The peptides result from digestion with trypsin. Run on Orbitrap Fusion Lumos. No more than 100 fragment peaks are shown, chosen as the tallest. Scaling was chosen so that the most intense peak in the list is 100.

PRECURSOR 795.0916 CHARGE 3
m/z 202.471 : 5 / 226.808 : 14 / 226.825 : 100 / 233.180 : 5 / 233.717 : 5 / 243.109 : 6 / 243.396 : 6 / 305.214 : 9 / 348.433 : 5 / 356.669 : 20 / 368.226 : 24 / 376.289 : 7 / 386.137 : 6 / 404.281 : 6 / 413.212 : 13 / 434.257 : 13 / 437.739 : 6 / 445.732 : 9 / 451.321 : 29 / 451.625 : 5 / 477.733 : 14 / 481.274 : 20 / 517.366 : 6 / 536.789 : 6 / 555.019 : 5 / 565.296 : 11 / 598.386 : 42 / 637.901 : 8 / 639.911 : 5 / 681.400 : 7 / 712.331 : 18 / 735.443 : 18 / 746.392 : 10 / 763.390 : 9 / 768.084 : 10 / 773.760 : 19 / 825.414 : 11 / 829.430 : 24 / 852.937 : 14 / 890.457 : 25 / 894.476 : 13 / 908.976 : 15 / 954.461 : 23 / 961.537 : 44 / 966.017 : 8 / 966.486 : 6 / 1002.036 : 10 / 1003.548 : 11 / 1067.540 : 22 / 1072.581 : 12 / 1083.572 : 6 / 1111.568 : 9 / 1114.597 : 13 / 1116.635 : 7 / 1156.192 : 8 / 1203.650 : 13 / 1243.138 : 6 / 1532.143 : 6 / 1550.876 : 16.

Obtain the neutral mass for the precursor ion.
(m/z − 1.00728) × 3 = 2382.253 Da.

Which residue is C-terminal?
The residue is lysine (K).

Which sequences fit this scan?
* (tmtpro)-EMM(ox)LELINQPEHFK(tmtpro) [98%]

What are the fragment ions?
961.537 = y5, 598.386 = y2, 451.321 = y1, 890.457 = b5-CH4SO, 368.226 = y3^2, 954.461 = b5, 1067.540 = b6, 481.274 = y5^2, 773.760 = prec-CH4SO^3, 712.331 = b3, 735.443 = y3, 1203.650 = y7, 434.257 = b1, 1072.581 = y6-NH3, 565.296 = b2, 1003.548 = b6-CH4SO, 825.414 = b4, 305.214 = cleaved tag, 536.789 = y6-NH3^2

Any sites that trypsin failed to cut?
Zero.

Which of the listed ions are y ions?
y1, y2, y3, y5 and y7.

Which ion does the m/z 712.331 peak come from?
m/z 712.331 = b3; the first 3 residues (EMM), charge 1+.

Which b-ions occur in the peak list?
b1, b2, b3, b4, b5 and b6.